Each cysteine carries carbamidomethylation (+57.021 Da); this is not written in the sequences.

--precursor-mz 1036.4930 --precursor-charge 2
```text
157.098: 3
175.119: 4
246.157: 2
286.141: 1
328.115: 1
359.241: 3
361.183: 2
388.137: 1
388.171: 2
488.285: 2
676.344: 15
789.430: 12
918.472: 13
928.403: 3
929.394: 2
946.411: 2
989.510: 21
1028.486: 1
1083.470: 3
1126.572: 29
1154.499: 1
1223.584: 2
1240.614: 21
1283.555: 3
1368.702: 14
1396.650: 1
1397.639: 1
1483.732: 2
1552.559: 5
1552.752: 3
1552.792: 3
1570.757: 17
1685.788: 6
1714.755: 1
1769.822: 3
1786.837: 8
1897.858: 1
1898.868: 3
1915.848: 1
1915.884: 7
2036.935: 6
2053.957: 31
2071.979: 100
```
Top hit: GVETDSDKNHAEIGMEIAR (almost certain)
PTMs: none
Chemical formula: C84H138N26O33S
Stretches of unproven order: G1-V2, G14-M15
Peak identities: 157.098 is b_2, 175.119 is y_1, 246.157 is y_2, 286.141 is b_3, 359.241 is y_3, 488.285 is y_4, 676.344 is y_6, 789.430 is y_7, 918.472 is y_8, 928.403 is b_9-H2O, 929.394 is b_9-NH3, 946.411 is b_9, 989.510 is y_9, 1083.470 is b_10, 1126.572 is y_10, 1154.499 is b_11, 1223.584 is y_11-NH3, 1240.614 is y_11, 1283.555 is b_12, 1368.702 is y_12, 1396.650 is b_13, 1483.732 is y_13, 1552.752 is y_14-H2O, 1570.757 is y_14, 1685.788 is y_15, 1769.822 is y_16-NH3, 1786.837 is y_16, 1897.858 is b_18, 1898.868 is y_17-NH3, 1915.884 is y_17, 2071.979 is prec

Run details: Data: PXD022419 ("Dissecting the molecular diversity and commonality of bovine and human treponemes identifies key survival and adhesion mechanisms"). Sample conditions: organism: Treponema phagedenis; material: cell pellet. For digestion, trypsin was used. Analysis was carried out on Q Exactive.